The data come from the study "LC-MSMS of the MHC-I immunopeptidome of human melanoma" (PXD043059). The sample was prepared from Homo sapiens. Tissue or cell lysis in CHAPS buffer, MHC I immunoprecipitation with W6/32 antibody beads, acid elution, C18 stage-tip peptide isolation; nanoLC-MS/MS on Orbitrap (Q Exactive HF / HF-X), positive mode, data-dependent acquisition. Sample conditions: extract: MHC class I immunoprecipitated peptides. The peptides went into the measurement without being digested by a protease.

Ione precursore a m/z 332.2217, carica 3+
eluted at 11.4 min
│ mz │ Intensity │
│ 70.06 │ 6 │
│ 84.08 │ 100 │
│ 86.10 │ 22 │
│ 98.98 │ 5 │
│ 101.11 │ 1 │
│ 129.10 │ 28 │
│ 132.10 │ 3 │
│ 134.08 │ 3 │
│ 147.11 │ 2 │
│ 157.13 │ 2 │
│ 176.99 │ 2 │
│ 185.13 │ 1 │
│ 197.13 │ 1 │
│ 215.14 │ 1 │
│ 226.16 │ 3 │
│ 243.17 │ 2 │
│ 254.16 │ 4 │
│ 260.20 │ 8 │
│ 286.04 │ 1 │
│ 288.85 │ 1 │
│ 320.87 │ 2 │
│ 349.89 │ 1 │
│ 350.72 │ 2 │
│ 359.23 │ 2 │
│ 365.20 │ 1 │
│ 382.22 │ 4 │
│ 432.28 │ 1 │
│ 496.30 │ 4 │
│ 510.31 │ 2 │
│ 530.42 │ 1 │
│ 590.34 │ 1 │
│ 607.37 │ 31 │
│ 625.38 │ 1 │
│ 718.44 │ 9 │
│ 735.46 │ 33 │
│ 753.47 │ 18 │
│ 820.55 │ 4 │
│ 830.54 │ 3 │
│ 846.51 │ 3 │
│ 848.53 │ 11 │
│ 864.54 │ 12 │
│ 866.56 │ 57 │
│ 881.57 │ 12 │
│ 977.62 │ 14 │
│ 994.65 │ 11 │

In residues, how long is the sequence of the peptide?
8 residues in total.

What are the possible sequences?
KPRQPKKL 99%

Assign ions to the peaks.
y1 132.10 | y2 260.20 | y4++ 243.17 | y7 866.56 | b2 226.16 | b4 510.31 | b5 607.37 | b6 735.46 | b7++ 432.28 | b5-NH3 590.34 | b6-NH3 718.44 | b6-H2O++ 359.23 | a1 101.11 | precursor 994.65 | int PR 254.16 | int PRQ 382.22 | immonium P 70.06 | immonium K-NH3 84.08 | immonium L/I 86.10